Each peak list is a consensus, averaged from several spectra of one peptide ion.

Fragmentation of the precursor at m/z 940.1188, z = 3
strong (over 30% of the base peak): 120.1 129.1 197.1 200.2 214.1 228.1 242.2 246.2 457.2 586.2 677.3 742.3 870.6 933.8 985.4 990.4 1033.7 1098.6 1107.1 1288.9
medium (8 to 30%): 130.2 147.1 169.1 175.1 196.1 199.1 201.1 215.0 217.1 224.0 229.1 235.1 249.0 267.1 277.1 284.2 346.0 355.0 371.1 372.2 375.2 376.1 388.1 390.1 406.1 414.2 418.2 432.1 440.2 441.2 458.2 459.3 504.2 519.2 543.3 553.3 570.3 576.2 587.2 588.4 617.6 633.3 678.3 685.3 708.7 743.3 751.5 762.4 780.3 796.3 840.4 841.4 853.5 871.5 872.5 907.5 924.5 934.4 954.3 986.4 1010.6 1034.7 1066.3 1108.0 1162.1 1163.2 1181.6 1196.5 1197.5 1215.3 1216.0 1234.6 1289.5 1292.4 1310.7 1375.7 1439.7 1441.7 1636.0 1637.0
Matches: {"QIFSEFSGGTKPVN[Deamidated]EGEGLYTGTGDVK": "possible", "Q[Deamidated]IFSEFSGGTKPVNEGEGLYTGTGDVK": "possible"}
Too few site-determining ions to place the modification firmly.
Fragment matches for the first candidate: Imm-F at 120.1; y1-H2O at 129.1; y1 at 147.1; a2 at 214.1; b2-H2O at 224.0; y2-H2O at 228.1; b2 at 242.2; y2 at 246.2; y4 at 418.2; y5 at 519.2; y11++ at 570.3; y6 at 576.2; y7 at 677.3; y7 M+1 at 678.3; y8 at 840.4; y8 M+1 at 841.4; b18-H2O++ or y18-H2O++ at 924.5; y18++ or b18++ at 933.8; prec-H2O+++ at 934.4; y20++ or b19++ at 990.4; y10 at 1010.6; y21++ at 1033.7; y12 at 1196.5; y12 M+1 at 1197.5; y24++ at 1216.0; y25++ at 1288.9; y16 at 1637.0

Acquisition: The specimen is from Zea mays. The fragmentation method was HCD. Fragments were measured at unit resolution, so match them within 0.5 m/z.